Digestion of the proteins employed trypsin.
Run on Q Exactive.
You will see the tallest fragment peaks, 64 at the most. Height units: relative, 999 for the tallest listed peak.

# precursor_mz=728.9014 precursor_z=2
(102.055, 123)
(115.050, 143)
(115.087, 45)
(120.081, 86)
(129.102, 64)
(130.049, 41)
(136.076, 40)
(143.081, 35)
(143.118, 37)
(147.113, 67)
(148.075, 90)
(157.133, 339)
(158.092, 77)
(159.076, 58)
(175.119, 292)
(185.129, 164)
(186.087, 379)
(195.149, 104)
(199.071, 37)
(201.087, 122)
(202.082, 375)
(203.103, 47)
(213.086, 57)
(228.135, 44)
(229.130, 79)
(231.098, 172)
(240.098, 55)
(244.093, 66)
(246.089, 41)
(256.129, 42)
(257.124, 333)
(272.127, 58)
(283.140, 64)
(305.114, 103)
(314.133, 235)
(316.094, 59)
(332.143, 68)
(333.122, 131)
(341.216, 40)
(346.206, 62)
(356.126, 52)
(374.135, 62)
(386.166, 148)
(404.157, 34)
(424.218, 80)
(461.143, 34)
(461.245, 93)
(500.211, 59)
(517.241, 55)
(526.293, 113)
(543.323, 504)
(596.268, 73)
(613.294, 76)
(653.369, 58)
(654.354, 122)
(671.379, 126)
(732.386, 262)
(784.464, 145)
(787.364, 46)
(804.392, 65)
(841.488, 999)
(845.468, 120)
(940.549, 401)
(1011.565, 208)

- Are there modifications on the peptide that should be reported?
  No, nothing to report.

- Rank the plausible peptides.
  AISNMVGIQPGTLR (prob. 99%)

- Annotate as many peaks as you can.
  a2	157.133
y1-NH3	158.092
internal GT	159.076
y1	175.119
b2	185.129
internal SN	202.082
internal NM	246.089
internal PGT	256.129
internal QPG	283.140
internal SNM	333.122
b5-NH3	500.211
b5	517.241
y5-NH3	526.293
y5	543.323
y6-H2O	653.369
y6-NH3	654.354
y6	671.379
y7	784.464
y8	841.488
y9	940.549

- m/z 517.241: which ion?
  m/z 517.241 is identified as b5, representing the first 5 residues (AISNM), charge 1+.

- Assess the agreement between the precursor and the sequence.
  That is an error of +1.0 ppm, since the calculated m/z is 728.9007.

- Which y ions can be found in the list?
  y1, y5, y6, y7, y8 and y9.

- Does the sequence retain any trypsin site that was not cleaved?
  It has none.